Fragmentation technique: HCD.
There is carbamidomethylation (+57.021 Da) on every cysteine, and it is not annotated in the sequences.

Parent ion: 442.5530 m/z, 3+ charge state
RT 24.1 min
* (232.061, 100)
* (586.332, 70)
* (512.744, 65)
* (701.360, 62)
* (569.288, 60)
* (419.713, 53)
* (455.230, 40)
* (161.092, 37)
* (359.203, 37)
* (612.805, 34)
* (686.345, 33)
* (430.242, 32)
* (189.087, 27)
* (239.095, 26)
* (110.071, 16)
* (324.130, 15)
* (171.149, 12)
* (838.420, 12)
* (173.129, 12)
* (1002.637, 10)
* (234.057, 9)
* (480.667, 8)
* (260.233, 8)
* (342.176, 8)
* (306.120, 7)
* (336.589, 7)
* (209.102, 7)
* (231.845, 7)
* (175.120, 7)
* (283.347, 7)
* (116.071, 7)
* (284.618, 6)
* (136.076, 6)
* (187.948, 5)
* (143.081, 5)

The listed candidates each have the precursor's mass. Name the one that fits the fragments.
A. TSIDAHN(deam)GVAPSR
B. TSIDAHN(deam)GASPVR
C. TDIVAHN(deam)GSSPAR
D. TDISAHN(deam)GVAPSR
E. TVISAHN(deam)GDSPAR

A, peptide TSIDAHN(deam)GVAPSR.

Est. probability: 99%
Fragment ions:
- y1+, 175.120
- y3+, 359.203
- y4+, 430.242
- y6+, 586.332
- y7+, 701.360
- y8+, 838.420
- y8++, 419.713
- y9++, 455.230
- y10++, 512.744
- y11++, 569.288
- y12++, 612.805
- b2+, 189.087
- y3-NH3+, 342.176
- a2+, 161.092
- int(AH), 209.102
- int(DAH), 324.130
- Imm-H, 110.071